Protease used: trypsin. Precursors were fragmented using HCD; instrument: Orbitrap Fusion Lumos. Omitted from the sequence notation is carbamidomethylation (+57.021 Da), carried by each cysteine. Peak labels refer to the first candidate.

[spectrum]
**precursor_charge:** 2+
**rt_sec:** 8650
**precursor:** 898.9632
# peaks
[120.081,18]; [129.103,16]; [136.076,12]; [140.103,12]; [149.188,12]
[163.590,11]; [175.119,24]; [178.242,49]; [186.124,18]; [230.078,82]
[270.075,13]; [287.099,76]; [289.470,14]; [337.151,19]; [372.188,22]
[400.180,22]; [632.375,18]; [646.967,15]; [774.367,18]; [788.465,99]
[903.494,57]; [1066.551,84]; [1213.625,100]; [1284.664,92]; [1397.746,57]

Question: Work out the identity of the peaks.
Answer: y1 +R 175.119 | y6 632.375 | y8 +GV 788.465 | y9 +N(deam) 903.494 | y10 +Y 1066.551 | y11 +F 1213.625 | y12 +A 1284.664 | y13 +L 1397.746 | b2 +ND 230.078 | b3 +G 287.099 | b4 +I 400.180 | b3-17 270.075 | a4 372.188 | imm F 120.081 | imm Y 136.076

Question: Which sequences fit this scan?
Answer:
1. NDGILAFYN(deam)GVSASVLR (confident, 99%)

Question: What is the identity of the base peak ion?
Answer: The annotation at m/z 1213.625 is y11, which stands for the last 11 residues (FYNGVSASVLR), charge 1+.

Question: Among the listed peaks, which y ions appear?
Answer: y1, y6, y8, y9, y10, y11, y12 and y13.

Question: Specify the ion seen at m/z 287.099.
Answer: The m/z 287.099 peak is b3, meaning the first 3 residues (NDG), charge 1+.